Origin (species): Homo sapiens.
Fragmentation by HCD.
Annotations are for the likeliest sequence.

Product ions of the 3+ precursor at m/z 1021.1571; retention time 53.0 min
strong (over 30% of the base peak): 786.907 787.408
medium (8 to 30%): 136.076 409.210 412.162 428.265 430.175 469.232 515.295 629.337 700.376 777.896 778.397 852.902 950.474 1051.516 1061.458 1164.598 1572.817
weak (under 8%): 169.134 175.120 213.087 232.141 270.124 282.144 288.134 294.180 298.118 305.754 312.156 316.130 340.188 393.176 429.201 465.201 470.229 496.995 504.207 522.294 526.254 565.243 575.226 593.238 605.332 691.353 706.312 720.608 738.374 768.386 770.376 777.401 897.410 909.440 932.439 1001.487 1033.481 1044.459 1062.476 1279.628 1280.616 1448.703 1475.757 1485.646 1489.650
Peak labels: 136.08: imm(Y), 175.12: y1, 232.14: y2, 288.13: a2, 294.18: int(PPV), 298.12: b2-18, 312.16: int(PVN[Deamidated]), 316.13: b2, 340.19: int(PLE), 409.21: int(PPVN[Deamidated]), 412.16: b3-18, 428.27: y4, 429.20: int(EPTT), 430.18: b3, 469.23: int(PLEE), 515.30: y5, 522.29: int(PPVN[Deamidated]L), 526.25: int(PTTEP), 565.24: a4, 575.23: b4-18, 593.24: b4, 629.34: y6, 700.38: y7, 738.37: y14(2+), 770.38: y8-17, 777.90: y15-18(2+), 778.40: y15-17(2+), 786.91: y15(2+), 787.41: y8, 950.47: y9, 1051.52: y10, 1061.46: b8, 1164.60: y11, 1279.63: y12, 1475.76: y14, 1489.65: b12, 1572.82: y15
Putative peptide: EWNYPLEEPTTEPPVN[Deamidated]LTYSANSPVGR
How sure: 99%
PTMs: deamidation on N16; Formula: C137H201N33O47; Calculated mass: 3060.4353 Da; Error: +4.6 ppm; Intensity explained: 83%; Protein match: Pancreatic adenocarcinoma up-regulated factor (ZG16B, Q96DA0); Taxon: Homo sapiens; Neutral mass: 3060.449 Da; Order taken from the database: E1-W2, P5-E8, P9-E12, P14-V15, P24-V25